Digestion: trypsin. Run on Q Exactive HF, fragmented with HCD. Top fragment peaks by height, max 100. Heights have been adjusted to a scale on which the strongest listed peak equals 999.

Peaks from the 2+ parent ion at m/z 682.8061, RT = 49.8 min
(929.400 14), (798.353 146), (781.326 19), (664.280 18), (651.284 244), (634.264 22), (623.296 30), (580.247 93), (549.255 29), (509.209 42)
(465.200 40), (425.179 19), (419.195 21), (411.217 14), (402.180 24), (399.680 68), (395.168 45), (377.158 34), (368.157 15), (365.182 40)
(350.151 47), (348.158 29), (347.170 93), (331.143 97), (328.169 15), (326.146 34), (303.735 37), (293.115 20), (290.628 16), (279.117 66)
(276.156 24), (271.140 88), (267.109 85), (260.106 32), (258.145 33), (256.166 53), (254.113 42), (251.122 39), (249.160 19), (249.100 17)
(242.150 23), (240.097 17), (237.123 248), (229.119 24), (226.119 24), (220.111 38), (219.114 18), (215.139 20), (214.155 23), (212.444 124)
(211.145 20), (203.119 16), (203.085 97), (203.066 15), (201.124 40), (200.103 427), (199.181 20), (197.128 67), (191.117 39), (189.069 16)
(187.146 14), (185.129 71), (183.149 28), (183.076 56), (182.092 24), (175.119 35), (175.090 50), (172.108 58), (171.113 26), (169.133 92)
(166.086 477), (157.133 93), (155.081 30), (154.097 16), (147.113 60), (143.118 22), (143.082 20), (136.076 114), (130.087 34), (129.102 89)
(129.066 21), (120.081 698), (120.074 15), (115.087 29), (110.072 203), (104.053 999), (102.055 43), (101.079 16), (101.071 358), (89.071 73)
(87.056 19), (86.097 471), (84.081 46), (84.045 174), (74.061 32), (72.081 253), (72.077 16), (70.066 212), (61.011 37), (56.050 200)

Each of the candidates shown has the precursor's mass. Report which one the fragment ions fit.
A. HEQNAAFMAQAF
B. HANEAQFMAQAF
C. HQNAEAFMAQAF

The answer is A, HEQNAAFMAQAF. Matching the b and y ions to the spectrum gives 13 for A, 9 for B and 10 for C.

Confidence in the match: 99%
Peak labels: immonium M (104.053), immonium F (120.081), y1 (166.086), internal-AQ (200.103), immonium Q (101.071), y2 (237.123), b6 (651.284), immonium H (110.072), immonium E-H2O (84.045), b7 (798.353), internal-MAQ (331.143), internal-MA (203.085), b5 (580.247), y3-H2O (347.170), internal-AQA (271.140), b2 (267.109), b7 2+ (399.680), internal-FM (279.117), internal-AQ-CO (172.108), internal-MA-CO (175.090), internal-AFM (350.151), b3 (395.168), immonium E (102.055), b4 (509.209), b8 2+ (465.200), y3 (365.182), internal-FM-CO (251.122), b6 2+ (326.146), b3-H2O (377.158), internal-AA-CO (115.087), y3-NH3 (348.158), internal-MAQA (402.180), b6-NH3 (634.264), y4-NH3 (419.195), internal-AA (143.082), immonium N (87.056), b7-NH3 (781.326), y2-H2O (219.114), b2-H2O (249.100), b8 (929.400)